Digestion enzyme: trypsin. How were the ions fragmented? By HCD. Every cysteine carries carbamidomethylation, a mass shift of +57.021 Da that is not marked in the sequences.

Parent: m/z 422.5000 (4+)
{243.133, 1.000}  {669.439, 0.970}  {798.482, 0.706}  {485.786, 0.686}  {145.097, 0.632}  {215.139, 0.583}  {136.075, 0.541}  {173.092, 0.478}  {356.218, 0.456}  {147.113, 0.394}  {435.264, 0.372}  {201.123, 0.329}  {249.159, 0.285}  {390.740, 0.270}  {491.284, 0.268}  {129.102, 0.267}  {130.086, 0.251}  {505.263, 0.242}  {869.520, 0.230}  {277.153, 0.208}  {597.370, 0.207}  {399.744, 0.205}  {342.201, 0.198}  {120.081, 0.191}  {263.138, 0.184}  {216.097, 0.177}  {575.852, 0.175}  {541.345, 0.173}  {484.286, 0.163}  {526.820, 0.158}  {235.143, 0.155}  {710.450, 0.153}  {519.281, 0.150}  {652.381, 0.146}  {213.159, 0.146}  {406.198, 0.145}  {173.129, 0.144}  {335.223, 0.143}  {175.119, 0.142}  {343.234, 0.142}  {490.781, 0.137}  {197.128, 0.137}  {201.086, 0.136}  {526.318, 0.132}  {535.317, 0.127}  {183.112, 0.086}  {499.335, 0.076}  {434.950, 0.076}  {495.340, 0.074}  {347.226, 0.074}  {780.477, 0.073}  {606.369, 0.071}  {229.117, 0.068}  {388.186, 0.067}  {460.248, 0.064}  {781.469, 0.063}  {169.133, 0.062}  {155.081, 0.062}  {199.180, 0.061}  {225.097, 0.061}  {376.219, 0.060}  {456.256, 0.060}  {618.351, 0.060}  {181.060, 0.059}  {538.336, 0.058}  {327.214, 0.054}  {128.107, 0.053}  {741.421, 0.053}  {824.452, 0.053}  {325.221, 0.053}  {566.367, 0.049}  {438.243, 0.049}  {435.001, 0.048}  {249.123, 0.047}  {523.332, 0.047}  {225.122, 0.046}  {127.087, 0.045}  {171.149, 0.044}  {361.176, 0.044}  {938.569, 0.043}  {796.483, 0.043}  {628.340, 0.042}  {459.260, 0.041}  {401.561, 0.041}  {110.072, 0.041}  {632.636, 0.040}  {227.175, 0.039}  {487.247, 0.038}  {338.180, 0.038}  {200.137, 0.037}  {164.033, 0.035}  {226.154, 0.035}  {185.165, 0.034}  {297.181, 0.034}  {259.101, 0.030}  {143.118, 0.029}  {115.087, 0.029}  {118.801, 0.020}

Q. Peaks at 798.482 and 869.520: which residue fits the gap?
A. A gap of 71.038 fits alanine (A), residue mass 71.037.

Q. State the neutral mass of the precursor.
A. 1685.971 Da, found by subtracting 1.00728 from the m/z and multiplying the difference by 4.

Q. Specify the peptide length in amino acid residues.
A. Number of residues: 15.

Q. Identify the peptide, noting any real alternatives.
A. LEIYVVTAEGLRPVK
Match confidence: 99%

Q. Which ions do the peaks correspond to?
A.
mz,ion
243.13,b2
669.44,y6
798.48,y7
485.79,y9^2+
145.10,internal TA-CO
215.14,a2
136.08,immonium Y
173.09,internal TA
356.22,b3
147.11,y1
435.26,y8^2+
201.12,internal VT
249.16,internal IY-CO
390.74,y7-H2O^2+
491.28,a4
129.10,y1-H2O
130.09,y1-NH3
505.26,internal EIYV
869.52,y8
277.15,internal IY
399.74,y7^2+
263.14,internal YV
575.85,y11-H2O^2+
526.82,y10-H2O^2+ isotope
235.14,internal YV-CO
519.28,b4
406.20,internal EIY
173.13,internal VT-CO
335.22,y6^2+
343.23,y3
197.13,internal PV
201.09,internal AE
526.32,y10-H2O^2+
535.32,y10^2+
183.11,internal VT-H2O
499.34,y4
780.48,y7-H2O
388.19,internal EIY-H2O
169.13,internal PV-CO
155.08,internal TA-H2O
376.22,internal IYV
456.26,internal EGLR
618.35,b5
327.21,internal GLR
325.22,y3-H2O
225.12,b2-H2O

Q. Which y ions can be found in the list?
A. y1, y3, y4, y6, y7, y8, y9 and y10.